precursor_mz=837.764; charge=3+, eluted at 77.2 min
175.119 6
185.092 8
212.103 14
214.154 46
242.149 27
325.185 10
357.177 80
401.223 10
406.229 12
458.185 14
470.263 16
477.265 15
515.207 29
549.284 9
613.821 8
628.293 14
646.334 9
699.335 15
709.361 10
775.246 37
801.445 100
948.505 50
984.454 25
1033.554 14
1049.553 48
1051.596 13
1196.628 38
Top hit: [Carbamidomethyl]-ALDLPSSGEGLAFFTFPNIASATK
ID confidence: 35%
Close rivals: another sequence or form, 65%
Peaks accounted for:
185.09,int PS
212.10,int PN
214.15,a2
242.15,b2
325.19,int PNI
357.18,b3
401.22,y8(2+)
406.23,y4
458.19,int PSSGE
470.26,b4
477.27,y5
515.21,int PSSGEG
801.45,y8
948.51,y9
984.45,b10
1049.55,y10
1196.63,y11

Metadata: The analysed material came from Homo sapiens. Recorded for this sample: strain: HEK293T; material: cells; treatment: paclitaxel (mitotic arrest); time: mitosis; medium: DMEM with 10% fetal bovine serum; extract: anti-FLAG immunoprecipitation, in-gel digest. Digestion was done with trypsin. Acquisition details: instrument Q Exactive HF, fragmentation HCD.